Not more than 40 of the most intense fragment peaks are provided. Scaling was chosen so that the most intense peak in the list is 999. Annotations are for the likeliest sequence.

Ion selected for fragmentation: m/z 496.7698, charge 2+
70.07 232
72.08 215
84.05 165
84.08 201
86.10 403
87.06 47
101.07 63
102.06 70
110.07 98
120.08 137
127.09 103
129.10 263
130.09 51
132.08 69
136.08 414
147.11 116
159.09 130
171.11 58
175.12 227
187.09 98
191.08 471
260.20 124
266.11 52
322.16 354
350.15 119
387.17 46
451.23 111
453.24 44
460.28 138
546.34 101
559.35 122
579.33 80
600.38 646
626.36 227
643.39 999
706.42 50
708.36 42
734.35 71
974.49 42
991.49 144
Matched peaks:
mz,ion
175.12,y1
546.34,y4
643.39,y5
350.15,b2
626.36,y5-NH3
322.16,a2
70.07,P immonium
72.08,V immonium
136.08,Y immonium
159.09,W immonium
Top candidate: YWPTVK[Carbamyl]R (prob. 90%)
PTMs: carbamylation on K6
Theoretical neutral mass: 991.5240 Da
Intensity explained: 42%
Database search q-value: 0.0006

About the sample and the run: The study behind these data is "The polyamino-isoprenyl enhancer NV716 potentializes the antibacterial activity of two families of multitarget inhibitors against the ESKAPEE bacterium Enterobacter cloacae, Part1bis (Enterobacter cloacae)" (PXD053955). The sample comes from Enterobacter cloacae. Sample conditions: strain: ATCC 23355; material: cell lysate; extract: streptavidin enrichment of click-labelled proteins. Digest: trypsin. Mass spectrometer used: Q Exactive Plus. Processing: isotope clusters collapsed and converted to charge 1; other peaks left as measured.